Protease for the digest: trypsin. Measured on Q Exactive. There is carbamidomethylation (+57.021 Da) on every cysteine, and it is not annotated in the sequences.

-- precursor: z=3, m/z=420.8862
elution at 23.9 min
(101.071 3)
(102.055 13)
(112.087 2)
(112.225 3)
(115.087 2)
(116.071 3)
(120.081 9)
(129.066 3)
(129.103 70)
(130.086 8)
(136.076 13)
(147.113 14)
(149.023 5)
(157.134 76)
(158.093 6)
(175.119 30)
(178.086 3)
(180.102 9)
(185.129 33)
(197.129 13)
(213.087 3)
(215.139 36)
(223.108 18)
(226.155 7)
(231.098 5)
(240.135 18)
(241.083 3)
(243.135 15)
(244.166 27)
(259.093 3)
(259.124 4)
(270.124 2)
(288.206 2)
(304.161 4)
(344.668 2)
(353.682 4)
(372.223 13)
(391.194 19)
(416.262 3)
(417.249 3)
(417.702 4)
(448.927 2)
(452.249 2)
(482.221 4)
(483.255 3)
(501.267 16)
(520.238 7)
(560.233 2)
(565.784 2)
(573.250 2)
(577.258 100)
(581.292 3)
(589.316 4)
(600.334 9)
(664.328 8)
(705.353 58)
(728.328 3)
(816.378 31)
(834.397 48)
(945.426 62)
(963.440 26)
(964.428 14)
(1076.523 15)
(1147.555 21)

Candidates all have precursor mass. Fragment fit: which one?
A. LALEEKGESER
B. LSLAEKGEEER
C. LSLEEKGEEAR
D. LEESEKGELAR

(A)
Ion types: b and y; matched: 13 for A, 3 for B, 2 for C and 3 for D.

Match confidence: 99%
Ions assigned:
m/z 102.06: imm. E
m/z 112.09: imm. R-NH3
m/z 157.13: a2
m/z 158.09: y1-NH3
m/z 175.12: y1
m/z 185.13: b2
m/z 215.14: int LE-CO
m/z 231.10: int EE-CO
m/z 241.08: int EE-H2O
m/z 243.14: int LE
m/z 259.09: int EE
m/z 304.16: y2
m/z 344.67: y6-NH3++
m/z 391.19: y3
m/z 417.70: y7++
m/z 482.22: y8++
m/z 520.24: y4
m/z 560.23: y5-NH3
m/z 577.26: y5
m/z 705.35: y6
m/z 816.38: y7-H2O
m/z 834.40: y7
m/z 945.43: y8-H2O
m/z 963.44: y8
m/z 1076.52: y9
m/z 1147.56: y10